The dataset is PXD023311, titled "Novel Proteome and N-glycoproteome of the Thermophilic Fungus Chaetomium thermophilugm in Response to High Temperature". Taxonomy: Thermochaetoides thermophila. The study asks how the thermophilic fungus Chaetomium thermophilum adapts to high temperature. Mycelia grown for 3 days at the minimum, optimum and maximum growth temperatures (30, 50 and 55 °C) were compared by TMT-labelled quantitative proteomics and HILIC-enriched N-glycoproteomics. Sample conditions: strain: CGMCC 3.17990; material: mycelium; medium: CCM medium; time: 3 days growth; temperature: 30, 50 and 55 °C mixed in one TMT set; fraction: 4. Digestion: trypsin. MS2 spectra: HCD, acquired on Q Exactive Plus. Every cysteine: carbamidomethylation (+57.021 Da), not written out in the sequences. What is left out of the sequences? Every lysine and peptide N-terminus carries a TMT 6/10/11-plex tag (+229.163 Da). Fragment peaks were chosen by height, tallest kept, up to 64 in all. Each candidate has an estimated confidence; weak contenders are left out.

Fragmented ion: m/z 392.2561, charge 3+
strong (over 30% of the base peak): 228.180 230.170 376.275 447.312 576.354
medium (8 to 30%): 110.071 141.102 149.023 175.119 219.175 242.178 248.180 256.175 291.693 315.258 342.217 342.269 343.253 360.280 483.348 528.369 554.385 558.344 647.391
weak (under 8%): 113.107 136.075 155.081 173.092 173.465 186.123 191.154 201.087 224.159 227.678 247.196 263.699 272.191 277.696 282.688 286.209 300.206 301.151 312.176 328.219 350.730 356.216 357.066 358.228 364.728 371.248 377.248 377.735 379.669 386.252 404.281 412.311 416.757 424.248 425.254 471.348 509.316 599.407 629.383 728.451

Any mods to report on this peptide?
None.

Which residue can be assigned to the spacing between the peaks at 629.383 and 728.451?
They sit 99.068 apart, and that matches valine (V) (residue mass 99.068).

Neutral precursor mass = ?
1173.746 Da, from (m/z − 1.00728) × 3.

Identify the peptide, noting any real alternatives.
ITNAVAK 0.90

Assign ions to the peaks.
y2 447.312
y1 376.275
tag ion 230.170
b1 343.253
b3 558.344
y3-18 528.369
a1 315.258
y4-18 599.407
y6^2+ 416.757
parent-18^3+ 386.252
b5 728.451
b4 629.383
y2^2+ 224.159

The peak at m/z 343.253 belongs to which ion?
m/z 343.253 is assigned as b1, that is, the first residue (I), charge 1+.

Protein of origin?
Serine-type endopeptidase-like protein (CTHT_0039850, G0S8P3, Chaetomium thermophilum), residues 412 to 418.

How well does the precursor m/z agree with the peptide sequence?
m/z calculated: 392.2568. Resulting error: -1.9 ppm.

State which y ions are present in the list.
y1, y2 and y6.